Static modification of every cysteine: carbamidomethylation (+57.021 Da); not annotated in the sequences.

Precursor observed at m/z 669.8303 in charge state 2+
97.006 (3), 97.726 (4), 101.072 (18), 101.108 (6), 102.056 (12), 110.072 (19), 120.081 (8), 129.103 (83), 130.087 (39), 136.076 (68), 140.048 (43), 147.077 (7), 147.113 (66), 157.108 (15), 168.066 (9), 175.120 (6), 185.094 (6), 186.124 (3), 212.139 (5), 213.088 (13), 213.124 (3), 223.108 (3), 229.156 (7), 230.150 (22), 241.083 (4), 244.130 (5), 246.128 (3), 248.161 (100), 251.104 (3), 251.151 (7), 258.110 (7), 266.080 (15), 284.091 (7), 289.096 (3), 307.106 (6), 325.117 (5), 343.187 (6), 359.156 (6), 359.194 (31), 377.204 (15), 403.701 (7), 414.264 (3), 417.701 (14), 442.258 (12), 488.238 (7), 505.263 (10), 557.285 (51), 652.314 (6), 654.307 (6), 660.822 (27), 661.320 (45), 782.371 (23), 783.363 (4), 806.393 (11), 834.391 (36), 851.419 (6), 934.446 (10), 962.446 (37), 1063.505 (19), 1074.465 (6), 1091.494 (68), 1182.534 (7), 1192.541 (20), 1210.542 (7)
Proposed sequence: RWVDNYQETK
Confidence in the match: almost certain, 99%
Elemental formula: C59H87N17O19
Calculated mass: 1337.6364 Da
Precursor mass error: +7.2 ppm
Explained intensity: 77%
Protein: Failed axon connections homolog (NEMVEDRAFT_v1g98829, A7RZI7)
Location: 107-116
Precursor neutral mass: 1337.646 Da
Residues the ladder does not order: R1-W2, N5-Y6
Ions assigned: 101.07: imm. Q | 101.11: imm. K | 102.06: imm. E | 129.10: y1-H2O | 130.09: y1-NH3 | 136.08: imm. Y | 147.11: y1 | 230.15: y2-H2O | 248.16: y2 | 258.11: internal-QE | 343.19: b2 | 359.16: internal-QET | 359.19: y3-H2O | 377.20: y3 | 414.26: a3 | 417.70: b6(2+) | 442.26: b3 | 488.24: y4-NH3 | 505.26: y4 | 557.29: b4 | 654.31: b5-NH3 | 660.82: precursor-H2O(2+) | 661.32: precursor-NH3(2+) | 782.37: y6 | 806.39: a6 | 834.39: b6 | 962.45: b7 | 1063.51: a8 | 1074.47: b8-NH3 | 1091.49: b8 | 1192.54: b9

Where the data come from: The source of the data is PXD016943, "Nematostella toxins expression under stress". Organism: Nematostella vectensis. Conditions of this sample: material: whole polyps (3 females pooled); strain: North Carolina population; treatment: control (20 °C, normal conditions). For digestion, trypsin was used. Mass spectrometer Q Exactive, fragmentation HCD.